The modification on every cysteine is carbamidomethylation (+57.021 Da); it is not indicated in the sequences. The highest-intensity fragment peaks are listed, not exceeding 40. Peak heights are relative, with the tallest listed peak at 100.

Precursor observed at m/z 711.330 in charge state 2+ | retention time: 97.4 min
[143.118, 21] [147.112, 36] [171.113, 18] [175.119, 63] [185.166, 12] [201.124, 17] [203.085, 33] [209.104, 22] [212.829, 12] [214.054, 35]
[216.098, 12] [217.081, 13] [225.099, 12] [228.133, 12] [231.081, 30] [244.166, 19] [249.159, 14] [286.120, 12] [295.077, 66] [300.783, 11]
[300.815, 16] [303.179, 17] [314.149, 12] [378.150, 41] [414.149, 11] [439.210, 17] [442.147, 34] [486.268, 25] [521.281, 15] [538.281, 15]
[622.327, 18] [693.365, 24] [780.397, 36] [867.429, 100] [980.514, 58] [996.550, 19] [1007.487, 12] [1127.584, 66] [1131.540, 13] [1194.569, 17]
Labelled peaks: y1 at 175.119, y2 at 303.179, y4 at 521.281, y5 at 622.327, y6 at 693.365, y7 at 780.397, y8 at 867.429, y9 at 980.514, y10 at 1127.584, b2 at 295.077, b3 at 442.147, b2-CH4SO at 231.081, b3-CH4SO at 378.150, a3 at 414.149, internal LS at 201.124
Peptide call: M(+15.99)M(+15.99)FLSSATAFQR
Match probability: 99%
Modifications: oxidation on M1 and oxidation on M2; Explained intensity: 58%; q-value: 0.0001; Taxon: Rattus norvegicus

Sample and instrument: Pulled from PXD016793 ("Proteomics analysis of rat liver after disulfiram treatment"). This sample is of Rattus norvegicus origin. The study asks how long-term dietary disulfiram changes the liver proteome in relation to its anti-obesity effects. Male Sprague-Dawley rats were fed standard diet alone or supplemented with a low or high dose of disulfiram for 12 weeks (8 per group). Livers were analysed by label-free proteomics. Conditions of this sample: strain: Sprague-Dawley; material: liver; treatment: disulfiram; dose: 100 mg/kg body weight; medium: standard diet; time: 12 weeks. Peptides were produced with trypsin as the protease. Fragmentation: HCD; instrument: Q Exactive.